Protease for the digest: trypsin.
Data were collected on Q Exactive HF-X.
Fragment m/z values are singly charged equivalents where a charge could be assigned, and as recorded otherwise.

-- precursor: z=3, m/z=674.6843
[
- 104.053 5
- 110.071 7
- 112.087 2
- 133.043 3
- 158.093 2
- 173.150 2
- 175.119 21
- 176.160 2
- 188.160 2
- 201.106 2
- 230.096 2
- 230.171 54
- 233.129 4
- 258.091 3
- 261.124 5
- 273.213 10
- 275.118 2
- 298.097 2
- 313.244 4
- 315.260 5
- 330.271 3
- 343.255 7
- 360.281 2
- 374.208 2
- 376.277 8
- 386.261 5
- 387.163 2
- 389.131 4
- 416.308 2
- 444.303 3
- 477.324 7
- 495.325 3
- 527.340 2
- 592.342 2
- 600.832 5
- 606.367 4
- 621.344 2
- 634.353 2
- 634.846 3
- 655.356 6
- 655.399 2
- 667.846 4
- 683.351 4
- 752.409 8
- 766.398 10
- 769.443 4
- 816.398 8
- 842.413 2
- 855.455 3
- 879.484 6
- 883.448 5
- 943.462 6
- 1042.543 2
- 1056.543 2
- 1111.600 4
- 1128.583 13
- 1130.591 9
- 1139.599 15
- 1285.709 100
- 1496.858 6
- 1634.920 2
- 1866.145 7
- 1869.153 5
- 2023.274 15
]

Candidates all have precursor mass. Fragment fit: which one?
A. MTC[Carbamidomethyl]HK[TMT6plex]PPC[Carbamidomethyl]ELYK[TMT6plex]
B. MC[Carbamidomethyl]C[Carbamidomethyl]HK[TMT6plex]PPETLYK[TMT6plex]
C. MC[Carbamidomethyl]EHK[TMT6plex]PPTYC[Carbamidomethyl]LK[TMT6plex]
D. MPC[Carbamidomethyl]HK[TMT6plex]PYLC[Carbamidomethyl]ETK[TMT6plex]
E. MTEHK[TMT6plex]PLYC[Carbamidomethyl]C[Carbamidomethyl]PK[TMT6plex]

It is D, MPC[Carbamidomethyl]HK[TMT6plex]PYLC[Carbamidomethyl]ETK[TMT6plex]. Matched b and y ions stand at 1 for A, 1 for B, 1 for C, 10 for D and 1 for E.

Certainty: 99%
Fragment annotation:
104.053 → immonium M
110.071 → immonium H
133.043 → immonium C(cam)
201.106 → a2
230.171 → cleaved tag
376.277 → y1
389.131 → b3
477.324 → y2
606.367 → y3
766.398 → y4
855.455 → a5
879.484 → y5
883.448 → b5
1042.543 → y6
1139.599 → y7
1496.858 → y8